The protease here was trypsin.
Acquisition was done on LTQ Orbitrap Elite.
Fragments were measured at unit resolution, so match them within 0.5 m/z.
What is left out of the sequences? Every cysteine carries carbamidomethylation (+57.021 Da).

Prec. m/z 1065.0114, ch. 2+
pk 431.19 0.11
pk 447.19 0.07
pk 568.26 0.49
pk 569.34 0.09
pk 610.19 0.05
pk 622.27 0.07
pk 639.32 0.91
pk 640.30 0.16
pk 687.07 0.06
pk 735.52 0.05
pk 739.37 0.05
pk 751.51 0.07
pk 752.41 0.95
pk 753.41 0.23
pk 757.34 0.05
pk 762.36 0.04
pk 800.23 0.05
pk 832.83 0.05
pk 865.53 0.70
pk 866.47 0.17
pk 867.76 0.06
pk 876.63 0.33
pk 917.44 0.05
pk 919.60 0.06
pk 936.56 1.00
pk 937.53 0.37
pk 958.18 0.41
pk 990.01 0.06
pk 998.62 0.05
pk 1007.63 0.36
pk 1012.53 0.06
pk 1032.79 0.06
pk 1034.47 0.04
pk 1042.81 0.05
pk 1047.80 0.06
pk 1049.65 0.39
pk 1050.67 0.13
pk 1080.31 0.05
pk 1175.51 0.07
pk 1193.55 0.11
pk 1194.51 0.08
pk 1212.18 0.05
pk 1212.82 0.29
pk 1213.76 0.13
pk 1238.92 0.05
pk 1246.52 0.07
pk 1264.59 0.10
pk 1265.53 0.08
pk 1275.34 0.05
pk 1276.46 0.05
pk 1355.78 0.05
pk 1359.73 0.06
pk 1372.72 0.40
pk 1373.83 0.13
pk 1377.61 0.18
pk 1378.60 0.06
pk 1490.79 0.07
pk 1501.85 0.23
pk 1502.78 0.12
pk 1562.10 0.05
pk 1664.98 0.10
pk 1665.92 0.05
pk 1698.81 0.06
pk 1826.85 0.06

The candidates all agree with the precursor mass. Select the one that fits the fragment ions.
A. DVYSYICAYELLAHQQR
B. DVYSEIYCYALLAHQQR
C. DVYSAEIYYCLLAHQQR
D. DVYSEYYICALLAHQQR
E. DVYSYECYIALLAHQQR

E

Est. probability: 99%
Peak labels: y3 at 431.19, b4-H2O at 447.19, y4 at 568.26, y4 iso1 at 569.34, b5-H2O at 610.19, y5-NH3 at 622.27, y5 at 639.32, y5 iso1 at 640.30, y11²⁺ at 687.07, y6-NH3 at 735.52, b6-H2O at 739.37, y12²⁺ at 751.51, y6 at 752.41, y6 iso1 at 753.41, b6 at 757.34, y7 at 865.53, y7 iso1 at 866.47, y14²⁺ at 876.63, b7 at 917.44, y8-NH3 at 919.60, y8 at 936.56, y8 iso1 at 937.53, y15²⁺ at 958.18, y16-H2O²⁺ at 998.62, y16²⁺ at 1007.63, y9 at 1049.65, y9 iso1 at 1050.67, b8 at 1080.31, b9-H2O at 1175.51, b9 at 1193.55, b9 iso1 at 1194.51, y10 at 1212.82, y10 iso1 at 1213.76, b10-H2O at 1246.52, b10 at 1264.59, b10 iso1 at 1265.53, y11-NH3 at 1355.78, b11-H2O at 1359.73, y11 at 1372.72, y11 iso1 at 1373.83, b11 at 1377.61, b11 iso1 at 1378.60, b12 at 1490.79, y12 at 1501.85, y12 iso1 at 1502.78, y13 at 1664.98, y13 iso1 at 1665.92, b14 at 1698.81, b15 at 1826.85